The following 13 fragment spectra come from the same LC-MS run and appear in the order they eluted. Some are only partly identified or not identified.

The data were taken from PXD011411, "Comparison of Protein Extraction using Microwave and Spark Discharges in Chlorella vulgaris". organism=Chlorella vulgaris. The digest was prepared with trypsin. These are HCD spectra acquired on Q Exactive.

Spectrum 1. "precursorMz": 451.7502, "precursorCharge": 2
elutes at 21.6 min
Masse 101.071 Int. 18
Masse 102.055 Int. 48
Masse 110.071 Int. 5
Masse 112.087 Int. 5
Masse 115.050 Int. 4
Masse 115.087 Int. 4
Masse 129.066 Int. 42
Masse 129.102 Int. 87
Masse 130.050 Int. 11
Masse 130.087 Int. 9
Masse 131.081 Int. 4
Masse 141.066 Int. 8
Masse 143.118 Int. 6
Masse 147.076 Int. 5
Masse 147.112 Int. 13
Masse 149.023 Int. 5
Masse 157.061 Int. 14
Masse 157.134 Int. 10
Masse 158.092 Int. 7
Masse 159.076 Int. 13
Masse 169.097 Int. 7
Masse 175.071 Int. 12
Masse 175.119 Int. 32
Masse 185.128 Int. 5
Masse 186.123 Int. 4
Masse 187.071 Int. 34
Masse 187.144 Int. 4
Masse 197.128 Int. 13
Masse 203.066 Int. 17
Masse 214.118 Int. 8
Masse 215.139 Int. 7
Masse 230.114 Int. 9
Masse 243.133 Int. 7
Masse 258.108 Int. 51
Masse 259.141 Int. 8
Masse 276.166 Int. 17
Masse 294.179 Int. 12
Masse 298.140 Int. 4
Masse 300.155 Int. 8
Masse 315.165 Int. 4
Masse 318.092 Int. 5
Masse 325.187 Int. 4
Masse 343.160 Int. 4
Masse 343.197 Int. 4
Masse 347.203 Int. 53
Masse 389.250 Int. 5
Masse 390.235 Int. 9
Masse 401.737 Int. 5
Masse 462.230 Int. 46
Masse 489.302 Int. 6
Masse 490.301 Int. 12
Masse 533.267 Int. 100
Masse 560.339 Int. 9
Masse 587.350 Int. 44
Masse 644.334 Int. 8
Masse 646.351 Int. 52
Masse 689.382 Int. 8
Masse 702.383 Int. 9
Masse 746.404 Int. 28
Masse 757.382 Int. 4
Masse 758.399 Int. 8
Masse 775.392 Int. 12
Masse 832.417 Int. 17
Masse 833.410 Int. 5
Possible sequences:
#1 (cam)-VGEAVGSVK (70%)
Annotated peaks:
- 102.055: immonium E
- 129.102: a1
- 130.087: y1-NH3
- 147.112: y1
- 186.123: a2
- 214.118: b2
- 315.165: a3
- 343.160: b3
- 390.235: y4
- 489.302: y5
- 560.339: y6
- 689.382: y7
- 746.404: y8

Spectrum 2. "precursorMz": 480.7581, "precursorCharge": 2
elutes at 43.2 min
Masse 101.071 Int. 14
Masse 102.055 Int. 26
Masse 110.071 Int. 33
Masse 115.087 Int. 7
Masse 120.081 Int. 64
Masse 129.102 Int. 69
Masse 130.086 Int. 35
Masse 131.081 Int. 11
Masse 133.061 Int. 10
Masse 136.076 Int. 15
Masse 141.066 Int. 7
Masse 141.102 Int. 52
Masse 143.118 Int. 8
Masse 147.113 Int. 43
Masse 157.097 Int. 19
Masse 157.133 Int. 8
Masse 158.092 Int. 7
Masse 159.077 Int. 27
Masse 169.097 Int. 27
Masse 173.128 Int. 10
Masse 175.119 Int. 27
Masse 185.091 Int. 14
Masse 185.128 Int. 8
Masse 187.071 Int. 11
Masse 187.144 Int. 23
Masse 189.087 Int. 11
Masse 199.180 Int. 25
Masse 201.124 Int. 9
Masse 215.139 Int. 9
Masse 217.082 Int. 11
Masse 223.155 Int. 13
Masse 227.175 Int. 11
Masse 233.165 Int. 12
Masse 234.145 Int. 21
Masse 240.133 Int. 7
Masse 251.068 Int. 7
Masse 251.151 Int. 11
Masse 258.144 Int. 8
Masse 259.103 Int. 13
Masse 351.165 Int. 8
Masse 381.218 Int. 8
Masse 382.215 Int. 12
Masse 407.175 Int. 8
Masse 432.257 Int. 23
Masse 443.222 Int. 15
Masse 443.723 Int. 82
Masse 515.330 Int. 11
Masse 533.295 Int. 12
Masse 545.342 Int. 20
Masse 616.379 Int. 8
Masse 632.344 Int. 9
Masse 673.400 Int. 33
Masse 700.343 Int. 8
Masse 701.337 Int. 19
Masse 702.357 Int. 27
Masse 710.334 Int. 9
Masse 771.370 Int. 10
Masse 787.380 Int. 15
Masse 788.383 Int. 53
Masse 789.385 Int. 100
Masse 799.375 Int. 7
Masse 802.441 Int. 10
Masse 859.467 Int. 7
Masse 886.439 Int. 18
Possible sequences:
#1 TGEGALGSLR (90%)
Annotated peaks:
- 102.055: immonium E
- 131.081: a2
- 141.066: b2-H2O
- 158.092: y1-NH3
- 159.077: b2
- 175.119: y1
- 432.257: y4
- 545.342: y5
- 616.379: y6
- 673.400: y7
- 802.441: y8
- 859.467: y9

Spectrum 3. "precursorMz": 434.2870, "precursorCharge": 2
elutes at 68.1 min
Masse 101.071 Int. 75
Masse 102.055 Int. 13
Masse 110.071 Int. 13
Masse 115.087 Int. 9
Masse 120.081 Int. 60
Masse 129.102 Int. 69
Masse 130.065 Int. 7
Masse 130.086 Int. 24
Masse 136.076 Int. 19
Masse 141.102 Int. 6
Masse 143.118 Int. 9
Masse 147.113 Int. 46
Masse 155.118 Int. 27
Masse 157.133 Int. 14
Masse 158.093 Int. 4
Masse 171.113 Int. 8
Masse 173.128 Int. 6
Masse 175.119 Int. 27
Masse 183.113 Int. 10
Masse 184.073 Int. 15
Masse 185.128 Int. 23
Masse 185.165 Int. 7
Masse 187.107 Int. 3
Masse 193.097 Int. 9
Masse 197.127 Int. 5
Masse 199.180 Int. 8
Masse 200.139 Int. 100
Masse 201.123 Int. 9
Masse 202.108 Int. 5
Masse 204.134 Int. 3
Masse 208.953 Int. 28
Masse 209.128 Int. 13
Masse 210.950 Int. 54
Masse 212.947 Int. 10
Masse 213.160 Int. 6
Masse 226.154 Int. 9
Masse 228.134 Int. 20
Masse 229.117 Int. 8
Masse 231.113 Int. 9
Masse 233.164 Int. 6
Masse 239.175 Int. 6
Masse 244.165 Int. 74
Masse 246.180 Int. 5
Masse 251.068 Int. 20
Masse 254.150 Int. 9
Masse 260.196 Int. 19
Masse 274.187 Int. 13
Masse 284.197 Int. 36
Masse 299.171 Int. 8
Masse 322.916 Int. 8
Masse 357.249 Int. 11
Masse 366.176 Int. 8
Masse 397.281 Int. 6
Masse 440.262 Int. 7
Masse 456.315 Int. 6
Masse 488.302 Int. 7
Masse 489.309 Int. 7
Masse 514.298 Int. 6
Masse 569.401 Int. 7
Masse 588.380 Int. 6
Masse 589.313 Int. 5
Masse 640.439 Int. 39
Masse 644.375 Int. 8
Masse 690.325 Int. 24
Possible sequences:
#1 (cam)-AVALVLPK (70%)
Annotated peaks:
- 101.071: a1
- 129.102: y1-H2O
- 130.086: y1-NH3
- 147.113: y1
- 200.139: a2
- 226.154: y2-H2O
- 228.134: b2
- 244.165: y2
- 284.197: internal-VAL
- 299.171: b3
- 357.249: y3
- 397.281: internal-ALVL
- 456.315: y4
- 569.401: y5
- 640.439: y6

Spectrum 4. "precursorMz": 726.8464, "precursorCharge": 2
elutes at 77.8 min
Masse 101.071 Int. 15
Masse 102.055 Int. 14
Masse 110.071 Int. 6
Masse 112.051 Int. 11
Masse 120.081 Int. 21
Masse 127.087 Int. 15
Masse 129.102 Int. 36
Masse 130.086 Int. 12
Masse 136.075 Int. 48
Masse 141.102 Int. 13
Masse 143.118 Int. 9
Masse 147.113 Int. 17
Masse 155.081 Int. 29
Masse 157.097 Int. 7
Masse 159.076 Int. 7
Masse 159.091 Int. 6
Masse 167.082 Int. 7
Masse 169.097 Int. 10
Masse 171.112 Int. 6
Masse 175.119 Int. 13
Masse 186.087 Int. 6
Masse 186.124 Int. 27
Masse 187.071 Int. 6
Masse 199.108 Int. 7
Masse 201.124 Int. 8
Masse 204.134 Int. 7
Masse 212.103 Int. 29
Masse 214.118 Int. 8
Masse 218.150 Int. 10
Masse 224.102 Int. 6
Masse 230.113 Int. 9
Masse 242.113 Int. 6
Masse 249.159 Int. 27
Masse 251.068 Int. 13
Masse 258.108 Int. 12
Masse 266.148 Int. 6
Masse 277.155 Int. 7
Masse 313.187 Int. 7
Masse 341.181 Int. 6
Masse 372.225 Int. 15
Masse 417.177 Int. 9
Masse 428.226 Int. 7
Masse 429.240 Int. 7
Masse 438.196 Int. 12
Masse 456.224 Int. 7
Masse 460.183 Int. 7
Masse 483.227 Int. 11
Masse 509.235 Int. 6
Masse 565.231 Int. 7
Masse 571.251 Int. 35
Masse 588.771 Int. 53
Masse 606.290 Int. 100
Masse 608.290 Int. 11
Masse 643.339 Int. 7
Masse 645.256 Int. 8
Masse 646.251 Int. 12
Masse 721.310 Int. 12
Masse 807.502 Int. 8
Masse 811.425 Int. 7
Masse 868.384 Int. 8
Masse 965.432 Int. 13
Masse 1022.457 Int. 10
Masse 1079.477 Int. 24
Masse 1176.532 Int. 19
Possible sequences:
#1 IYPGGPFDPAGM(diox)AK (85%)
Annotated peaks:
- 120.081: immonium F
- 127.087: internal-PG-CO
- 129.102: y1-H2O
- 130.086: y1-NH3
- 136.075: immonium Y
- 141.102: internal-PA-CO
- 147.113: y1
- 155.081: internal-PG
- 169.097: internal-PA
- 201.124: y2-NH3
- 212.103: internal-PGG
- 218.150: y2
- 249.159: a2
- 277.155: b2
- 417.177: internal-GPFD
- 438.196: y4
- 456.224: internal-PGGPF
- 460.183: internal-PAGM(diox)A
- 483.227: y9^2
- 509.235: y5
- 571.251: internal-PGGPFD
- 588.771: y12^2
- 606.290: y6
- 721.310: y7
- 868.384: y8
- 965.432: y9
- 1022.457: y10
- 1079.477: y11
- 1176.532: y12

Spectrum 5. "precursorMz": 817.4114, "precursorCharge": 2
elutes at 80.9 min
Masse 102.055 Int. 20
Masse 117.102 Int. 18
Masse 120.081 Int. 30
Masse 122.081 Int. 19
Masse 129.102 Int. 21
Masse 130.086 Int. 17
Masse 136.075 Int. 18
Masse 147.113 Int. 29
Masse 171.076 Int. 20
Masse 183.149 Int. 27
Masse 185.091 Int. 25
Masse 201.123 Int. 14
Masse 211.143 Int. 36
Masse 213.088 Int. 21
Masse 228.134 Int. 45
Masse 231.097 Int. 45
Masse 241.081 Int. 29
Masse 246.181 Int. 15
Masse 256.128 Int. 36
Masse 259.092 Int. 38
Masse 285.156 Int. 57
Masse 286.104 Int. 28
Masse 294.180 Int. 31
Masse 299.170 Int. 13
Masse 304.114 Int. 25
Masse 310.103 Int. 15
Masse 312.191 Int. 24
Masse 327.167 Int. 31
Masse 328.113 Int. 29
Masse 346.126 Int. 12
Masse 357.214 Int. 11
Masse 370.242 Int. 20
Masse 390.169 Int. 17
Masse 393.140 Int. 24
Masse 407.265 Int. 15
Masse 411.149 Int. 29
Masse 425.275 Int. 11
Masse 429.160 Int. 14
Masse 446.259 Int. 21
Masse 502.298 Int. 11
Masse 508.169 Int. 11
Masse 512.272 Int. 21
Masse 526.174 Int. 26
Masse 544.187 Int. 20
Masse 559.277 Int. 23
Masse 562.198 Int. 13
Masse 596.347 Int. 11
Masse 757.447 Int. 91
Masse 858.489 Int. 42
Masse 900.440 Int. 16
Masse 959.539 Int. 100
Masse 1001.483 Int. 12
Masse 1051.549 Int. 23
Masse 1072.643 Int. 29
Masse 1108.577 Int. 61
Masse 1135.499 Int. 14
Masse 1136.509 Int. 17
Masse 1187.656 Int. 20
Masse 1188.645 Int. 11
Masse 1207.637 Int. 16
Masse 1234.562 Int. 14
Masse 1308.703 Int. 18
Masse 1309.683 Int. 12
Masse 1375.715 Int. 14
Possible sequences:
#1 VQGIVSEVNM(ox)PWEK via the M+2 peak (75%)
Annotated peaks:
- 102.055: immonium E
- 129.102: y1-H2O
- 130.086: y1-NH3
- 147.113: y1
- 228.134: b2
- 285.156: b3
- 559.277: y4
- 1135.499: y9
- 1136.509: y9 M+1
- 1234.562: y10

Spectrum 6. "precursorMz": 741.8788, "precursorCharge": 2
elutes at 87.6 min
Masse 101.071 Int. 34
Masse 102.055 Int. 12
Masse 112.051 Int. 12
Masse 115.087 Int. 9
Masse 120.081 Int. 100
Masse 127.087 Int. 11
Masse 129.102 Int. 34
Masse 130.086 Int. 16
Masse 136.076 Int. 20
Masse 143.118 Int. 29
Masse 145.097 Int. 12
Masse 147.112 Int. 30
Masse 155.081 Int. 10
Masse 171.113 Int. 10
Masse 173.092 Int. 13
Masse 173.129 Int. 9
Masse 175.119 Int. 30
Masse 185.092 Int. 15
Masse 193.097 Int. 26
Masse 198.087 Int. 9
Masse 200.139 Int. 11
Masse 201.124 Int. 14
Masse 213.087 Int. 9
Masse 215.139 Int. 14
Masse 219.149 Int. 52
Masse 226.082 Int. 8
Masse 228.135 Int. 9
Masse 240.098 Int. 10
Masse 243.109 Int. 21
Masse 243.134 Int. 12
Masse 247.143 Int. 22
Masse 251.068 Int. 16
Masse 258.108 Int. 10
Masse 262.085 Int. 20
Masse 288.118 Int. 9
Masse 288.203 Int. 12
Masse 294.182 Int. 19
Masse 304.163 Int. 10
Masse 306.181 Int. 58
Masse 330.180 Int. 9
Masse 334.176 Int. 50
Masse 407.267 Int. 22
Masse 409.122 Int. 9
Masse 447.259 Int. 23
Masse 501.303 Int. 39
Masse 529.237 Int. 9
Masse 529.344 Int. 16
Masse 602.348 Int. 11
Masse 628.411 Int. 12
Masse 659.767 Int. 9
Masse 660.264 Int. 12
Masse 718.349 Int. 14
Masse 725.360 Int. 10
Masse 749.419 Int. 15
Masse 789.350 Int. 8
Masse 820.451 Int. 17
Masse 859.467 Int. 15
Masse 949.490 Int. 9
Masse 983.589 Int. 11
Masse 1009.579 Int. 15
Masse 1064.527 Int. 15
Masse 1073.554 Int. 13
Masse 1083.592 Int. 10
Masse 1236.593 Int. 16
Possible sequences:
#1 FVTADQ(deam)AFTPSGLK (99%)
Annotated peaks:
- 120.081: immonium F
- 129.102: y1-H2O
- 130.086: y1-NH3
- 147.112: y1
- 219.149: a2
- 247.143: b2
- 288.118: internal-TAD
- 330.180: b3-H2O
- 501.303: y5
- 602.348: y6
- 749.419: y7
- 820.451: y8
- 949.490: y9
- 1064.527: y10
- 1236.593: y12

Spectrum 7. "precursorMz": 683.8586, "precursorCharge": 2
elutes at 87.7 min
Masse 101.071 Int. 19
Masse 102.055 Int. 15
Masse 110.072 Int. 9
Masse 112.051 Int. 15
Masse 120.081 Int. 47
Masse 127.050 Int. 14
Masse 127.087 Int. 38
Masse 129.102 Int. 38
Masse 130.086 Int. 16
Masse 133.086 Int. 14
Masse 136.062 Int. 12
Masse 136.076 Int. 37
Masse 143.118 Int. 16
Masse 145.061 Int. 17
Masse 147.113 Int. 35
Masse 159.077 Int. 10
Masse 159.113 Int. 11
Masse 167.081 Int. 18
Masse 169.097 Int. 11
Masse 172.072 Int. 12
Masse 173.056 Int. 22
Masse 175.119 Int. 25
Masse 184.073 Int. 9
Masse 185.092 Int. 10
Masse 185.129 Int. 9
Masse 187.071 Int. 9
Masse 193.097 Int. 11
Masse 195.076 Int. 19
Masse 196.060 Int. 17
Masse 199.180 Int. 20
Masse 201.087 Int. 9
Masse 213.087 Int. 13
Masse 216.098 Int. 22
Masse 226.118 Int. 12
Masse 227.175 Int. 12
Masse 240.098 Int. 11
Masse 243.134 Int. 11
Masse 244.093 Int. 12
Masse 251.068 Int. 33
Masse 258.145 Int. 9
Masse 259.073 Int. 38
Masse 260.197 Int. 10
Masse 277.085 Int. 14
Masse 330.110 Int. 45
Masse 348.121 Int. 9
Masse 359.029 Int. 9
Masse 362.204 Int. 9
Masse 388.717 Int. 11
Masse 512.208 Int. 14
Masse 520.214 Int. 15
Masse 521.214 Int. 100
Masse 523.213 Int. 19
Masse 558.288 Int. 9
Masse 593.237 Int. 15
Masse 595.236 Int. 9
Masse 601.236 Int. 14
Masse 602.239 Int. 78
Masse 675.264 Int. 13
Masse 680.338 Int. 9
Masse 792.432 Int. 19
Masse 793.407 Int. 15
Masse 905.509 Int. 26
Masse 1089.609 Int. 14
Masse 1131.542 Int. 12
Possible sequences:
#1 EM(ox)ALLEQQFIK via the M+1 peak (99%)
Annotated peaks:
- 101.071: immonium Q
- 102.055: a1
- 120.081: immonium F
- 129.102: y1-H2O
- 130.086: y1-NH3
- 147.113: y1
- 213.087: b2-CH4SO
- 259.073: b2-H2O
- 260.197: y2
- 277.085: b2
- 330.110: b3-H2O
- 348.121: b3
- 792.432: y6
- 905.509: y7

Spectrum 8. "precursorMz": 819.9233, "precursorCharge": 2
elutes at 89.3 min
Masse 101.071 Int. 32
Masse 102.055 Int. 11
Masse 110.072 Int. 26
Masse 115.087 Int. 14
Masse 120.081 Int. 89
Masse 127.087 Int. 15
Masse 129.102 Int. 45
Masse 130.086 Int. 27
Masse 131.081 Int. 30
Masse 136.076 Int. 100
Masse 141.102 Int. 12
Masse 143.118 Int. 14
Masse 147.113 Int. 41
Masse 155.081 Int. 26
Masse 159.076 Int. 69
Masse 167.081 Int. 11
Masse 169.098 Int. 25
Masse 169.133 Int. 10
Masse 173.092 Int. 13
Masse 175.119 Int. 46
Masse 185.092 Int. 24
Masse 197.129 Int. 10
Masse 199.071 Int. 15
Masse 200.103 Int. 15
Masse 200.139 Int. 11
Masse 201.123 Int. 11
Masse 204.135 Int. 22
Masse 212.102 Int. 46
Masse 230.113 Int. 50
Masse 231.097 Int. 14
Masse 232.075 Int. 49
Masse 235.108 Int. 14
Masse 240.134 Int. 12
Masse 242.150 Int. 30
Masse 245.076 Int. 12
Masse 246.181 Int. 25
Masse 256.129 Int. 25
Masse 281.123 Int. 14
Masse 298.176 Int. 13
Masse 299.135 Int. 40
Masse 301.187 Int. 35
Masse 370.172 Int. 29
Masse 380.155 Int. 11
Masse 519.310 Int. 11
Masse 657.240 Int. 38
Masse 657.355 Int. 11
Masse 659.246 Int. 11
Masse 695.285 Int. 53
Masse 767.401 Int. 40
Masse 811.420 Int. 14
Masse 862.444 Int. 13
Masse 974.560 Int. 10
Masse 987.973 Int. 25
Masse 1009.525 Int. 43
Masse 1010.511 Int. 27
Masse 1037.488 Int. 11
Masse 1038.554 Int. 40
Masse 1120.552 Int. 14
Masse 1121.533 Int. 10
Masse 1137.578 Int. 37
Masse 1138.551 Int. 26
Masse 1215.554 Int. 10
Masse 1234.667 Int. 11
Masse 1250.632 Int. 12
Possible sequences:
#1 SAASALQFEDVTTAVK via the M+1 peak (99%)
Annotated peaks:
- 101.071: immonium Q
- 102.055: immonium E
- 120.081: immonium F
- 129.102: y1-H2O
- 130.086: y1-NH3
- 131.081: a2
- 147.113: y1
- 159.076: b2
- 212.102: b3-H2O
- 230.113: b3
- 246.181: y2
- 299.135: b4-H2O
- 370.172: b5-H2O
- 519.310: y5
- 862.444: y8
- 1009.525: y9
- 1120.552: y10-NH3
- 1137.578: y10

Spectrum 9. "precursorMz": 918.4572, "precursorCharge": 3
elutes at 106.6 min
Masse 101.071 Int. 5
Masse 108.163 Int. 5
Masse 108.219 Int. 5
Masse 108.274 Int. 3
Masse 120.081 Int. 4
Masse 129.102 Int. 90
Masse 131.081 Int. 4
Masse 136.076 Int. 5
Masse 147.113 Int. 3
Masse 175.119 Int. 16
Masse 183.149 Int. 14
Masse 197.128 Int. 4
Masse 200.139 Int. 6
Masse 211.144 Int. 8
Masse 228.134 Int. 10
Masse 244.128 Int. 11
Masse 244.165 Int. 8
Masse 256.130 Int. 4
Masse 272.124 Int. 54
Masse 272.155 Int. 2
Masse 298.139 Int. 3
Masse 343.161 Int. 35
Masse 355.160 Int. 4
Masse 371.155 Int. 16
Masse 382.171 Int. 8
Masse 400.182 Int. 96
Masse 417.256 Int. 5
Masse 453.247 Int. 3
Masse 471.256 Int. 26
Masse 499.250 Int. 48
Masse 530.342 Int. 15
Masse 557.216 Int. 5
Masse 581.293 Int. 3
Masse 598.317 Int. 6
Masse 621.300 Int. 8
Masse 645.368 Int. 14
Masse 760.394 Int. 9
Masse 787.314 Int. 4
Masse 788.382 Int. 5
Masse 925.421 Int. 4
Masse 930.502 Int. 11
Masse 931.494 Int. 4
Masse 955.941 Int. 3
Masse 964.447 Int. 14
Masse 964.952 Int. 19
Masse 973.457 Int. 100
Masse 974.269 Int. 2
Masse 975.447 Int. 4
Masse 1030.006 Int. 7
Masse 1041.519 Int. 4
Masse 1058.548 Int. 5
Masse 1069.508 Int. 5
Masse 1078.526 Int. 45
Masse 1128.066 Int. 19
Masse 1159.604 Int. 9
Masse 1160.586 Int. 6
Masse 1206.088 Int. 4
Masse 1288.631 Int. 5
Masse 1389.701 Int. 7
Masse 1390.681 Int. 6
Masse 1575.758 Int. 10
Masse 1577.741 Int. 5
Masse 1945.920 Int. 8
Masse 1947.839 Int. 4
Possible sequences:
#1 (cam)-VDAGVVPLPGTDGETETQGIDDLNKR (70%)
Annotated peaks:
- 101.071: immonium Q
- 129.102: a1
- 175.119: y1
- 183.149: internal-PL-CO
- 197.128: internal-VP
- 200.139: internal-LN-CO
- 211.144: internal-PL
- 228.134: internal-LN
- 244.128: a2
- 256.130: internal-PGT
- 272.124: b2
- 343.161: b3
- 371.155: internal-PGTD
- 382.171: b4-H2O
- 400.182: b4
- 417.256: y3
- 471.256: a5
- 499.250: b5
- 530.342: y4
- 557.216: internal-PGTDGE
- 581.293: internal-PLPGTD
- 598.317: b6
- 645.368: y5
- 760.394: y6
- 788.382: y14^2
- 930.502: y8
- 964.447: y18-H2O^2
- 964.952: y18-NH3^2
- 973.457: y18^2
- 1030.006: y19^2
- 1041.519: y9-NH3
- 1058.548: y9
- 1069.508: y20-H2O^2
- 1078.526: y20^2
- 1128.066: y21^2
- 1159.604: y10
- 1160.586: b12-H2O
- 1389.701: y12
- 1575.758: y14
- 1945.920: y18

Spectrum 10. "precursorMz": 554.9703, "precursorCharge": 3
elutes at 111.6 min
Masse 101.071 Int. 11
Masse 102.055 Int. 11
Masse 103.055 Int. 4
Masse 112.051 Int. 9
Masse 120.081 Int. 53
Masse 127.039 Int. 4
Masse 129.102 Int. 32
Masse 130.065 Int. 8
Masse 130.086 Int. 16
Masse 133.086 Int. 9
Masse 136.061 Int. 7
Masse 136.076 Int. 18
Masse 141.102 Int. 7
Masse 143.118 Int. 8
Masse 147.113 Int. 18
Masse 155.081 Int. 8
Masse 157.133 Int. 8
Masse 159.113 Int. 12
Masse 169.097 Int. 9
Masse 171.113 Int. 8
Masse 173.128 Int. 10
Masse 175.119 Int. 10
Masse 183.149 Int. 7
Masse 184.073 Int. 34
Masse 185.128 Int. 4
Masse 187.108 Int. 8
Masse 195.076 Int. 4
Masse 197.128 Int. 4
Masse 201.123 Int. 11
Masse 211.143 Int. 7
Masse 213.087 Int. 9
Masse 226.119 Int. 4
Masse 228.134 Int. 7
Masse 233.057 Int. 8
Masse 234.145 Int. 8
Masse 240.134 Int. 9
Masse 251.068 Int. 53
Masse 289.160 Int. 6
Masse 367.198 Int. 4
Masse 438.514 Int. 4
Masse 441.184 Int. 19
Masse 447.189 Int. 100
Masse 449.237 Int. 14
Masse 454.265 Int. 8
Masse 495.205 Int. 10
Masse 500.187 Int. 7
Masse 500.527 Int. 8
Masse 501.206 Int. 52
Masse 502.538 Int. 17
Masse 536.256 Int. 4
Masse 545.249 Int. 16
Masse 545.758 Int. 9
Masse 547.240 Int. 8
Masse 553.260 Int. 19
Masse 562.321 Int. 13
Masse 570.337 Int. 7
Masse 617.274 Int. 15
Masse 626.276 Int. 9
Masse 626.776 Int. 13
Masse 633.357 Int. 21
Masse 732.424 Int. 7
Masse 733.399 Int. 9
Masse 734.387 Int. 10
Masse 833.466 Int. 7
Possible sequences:
#1 VSATEEVLTVALSQSK via the M+1 peak (99%)
Annotated peaks:
- 101.071: immonium Q
- 102.055: immonium E
- 129.102: y1-H2O
- 130.086: y1-NH3
- 147.113: y1
- 159.113: a2
- 169.097: b2-H2O
- 187.108: b2
- 234.145: y2
- 240.134: b3-H2O
- 449.237: y4
- 562.321: y5
- 617.274: b6
- 633.357: y6
- 732.424: y7
- 833.466: y8

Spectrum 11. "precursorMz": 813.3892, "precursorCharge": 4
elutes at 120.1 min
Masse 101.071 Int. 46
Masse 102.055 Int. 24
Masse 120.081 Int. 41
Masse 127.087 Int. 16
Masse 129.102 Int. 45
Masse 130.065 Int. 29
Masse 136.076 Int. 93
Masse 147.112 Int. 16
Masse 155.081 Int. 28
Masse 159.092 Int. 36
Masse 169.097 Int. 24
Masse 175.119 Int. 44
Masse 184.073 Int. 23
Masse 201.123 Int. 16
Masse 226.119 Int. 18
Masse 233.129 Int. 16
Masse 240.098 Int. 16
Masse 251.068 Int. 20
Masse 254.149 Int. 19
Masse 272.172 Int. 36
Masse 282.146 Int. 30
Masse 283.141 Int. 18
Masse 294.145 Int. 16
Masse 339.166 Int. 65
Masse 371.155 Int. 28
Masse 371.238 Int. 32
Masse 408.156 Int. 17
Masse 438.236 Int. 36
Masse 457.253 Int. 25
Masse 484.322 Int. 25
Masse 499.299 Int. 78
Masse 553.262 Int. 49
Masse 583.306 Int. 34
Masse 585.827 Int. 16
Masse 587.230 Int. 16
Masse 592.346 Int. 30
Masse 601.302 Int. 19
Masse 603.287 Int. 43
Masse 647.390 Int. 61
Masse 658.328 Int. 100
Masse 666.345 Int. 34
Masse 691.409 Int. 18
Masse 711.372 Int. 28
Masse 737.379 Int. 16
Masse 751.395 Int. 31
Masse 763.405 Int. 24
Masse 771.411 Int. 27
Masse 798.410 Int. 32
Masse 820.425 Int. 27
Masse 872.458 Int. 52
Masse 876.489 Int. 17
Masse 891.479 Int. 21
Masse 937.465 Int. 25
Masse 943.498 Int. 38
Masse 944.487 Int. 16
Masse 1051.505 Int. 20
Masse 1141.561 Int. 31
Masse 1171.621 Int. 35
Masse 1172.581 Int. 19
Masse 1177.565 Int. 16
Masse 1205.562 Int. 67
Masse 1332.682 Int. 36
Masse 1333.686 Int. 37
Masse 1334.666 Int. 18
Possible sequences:
#1 KPEDLPAWNYDGSSTGQAPGTDSEVYIVPR via the M+1 peak (90%)
Annotated peaks:
- 101.071: immonium Q
- 102.055: immonium E
- 136.076: immonium Y
- 159.092: immonium W
- 169.097: b3-H2O^2
- 175.119: y1
- 226.119: internal-APG
- 272.172: y2
- 371.155: internal-PGTD
- 371.238: y3
- 484.322: y4
- 583.306: b5
- 587.230: internal-PGTDSE
- 647.390: y5
- 658.328: y12-NH3^2
- 751.395: b7
- 937.465: b8
- 1051.505: b9
- 1332.682: y12
- 1333.686: y12 M+1

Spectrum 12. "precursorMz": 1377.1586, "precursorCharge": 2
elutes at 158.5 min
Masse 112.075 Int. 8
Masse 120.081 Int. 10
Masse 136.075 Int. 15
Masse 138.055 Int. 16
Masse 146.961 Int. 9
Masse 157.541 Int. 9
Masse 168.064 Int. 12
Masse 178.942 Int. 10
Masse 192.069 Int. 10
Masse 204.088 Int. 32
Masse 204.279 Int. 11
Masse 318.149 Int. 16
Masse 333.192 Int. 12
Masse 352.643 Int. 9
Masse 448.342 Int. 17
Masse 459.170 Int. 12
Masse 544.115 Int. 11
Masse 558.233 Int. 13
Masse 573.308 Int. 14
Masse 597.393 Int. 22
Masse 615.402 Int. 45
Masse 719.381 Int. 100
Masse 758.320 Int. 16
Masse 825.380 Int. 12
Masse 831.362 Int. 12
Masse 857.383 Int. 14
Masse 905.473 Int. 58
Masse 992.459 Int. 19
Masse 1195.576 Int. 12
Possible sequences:
#1 VDVDEVEAVAAEC(cam)GISAMPTFQVWK via the M+2 peak (60%)
Annotated peaks:
- 120.081: immonium F
- 333.192: y2
- 558.233: b5
- 857.383: b8
- 905.473: y7

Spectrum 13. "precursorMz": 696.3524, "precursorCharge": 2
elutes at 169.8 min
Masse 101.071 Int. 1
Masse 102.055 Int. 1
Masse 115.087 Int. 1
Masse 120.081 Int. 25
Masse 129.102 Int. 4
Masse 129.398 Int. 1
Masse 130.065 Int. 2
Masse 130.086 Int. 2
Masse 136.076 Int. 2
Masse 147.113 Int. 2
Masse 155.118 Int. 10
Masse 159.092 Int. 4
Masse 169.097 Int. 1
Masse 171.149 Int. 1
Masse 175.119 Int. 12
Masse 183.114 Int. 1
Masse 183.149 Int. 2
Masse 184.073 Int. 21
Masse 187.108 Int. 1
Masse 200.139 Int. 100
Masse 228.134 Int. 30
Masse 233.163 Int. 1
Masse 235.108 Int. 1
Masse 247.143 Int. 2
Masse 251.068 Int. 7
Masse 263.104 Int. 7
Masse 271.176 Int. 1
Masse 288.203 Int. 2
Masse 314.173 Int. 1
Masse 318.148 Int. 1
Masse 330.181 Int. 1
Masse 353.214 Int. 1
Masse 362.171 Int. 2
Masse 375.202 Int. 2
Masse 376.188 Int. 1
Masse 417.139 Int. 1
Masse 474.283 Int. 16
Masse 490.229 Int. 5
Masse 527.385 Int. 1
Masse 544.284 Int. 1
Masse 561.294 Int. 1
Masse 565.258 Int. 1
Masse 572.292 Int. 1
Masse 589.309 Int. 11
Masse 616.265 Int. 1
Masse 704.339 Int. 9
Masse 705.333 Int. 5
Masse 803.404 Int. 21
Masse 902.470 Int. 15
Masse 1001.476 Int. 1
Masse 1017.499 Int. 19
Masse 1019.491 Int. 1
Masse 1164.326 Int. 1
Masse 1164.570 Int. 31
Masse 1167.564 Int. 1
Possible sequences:
#1 (cam)-GLFDVVDDWLR (70%)
Annotated peaks:
- 120.081: immonium F
- 159.092: immonium W
- 175.119: y1
- 200.139: a2
- 228.134: b2
- 235.108: internal-FD-CO
- 263.104: internal-FD
- 271.176: y2-NH3
- 288.203: y2
- 314.173: internal-DVV
- 362.171: internal-FDV
- 375.202: b3
- 376.188: internal-LFD
- 417.139: internal-DDW
- 474.283: y3
- 490.229: b4
- 704.339: y5
- 803.404: b7
- 902.470: y7
- 1017.499: y8
- 1164.570: y9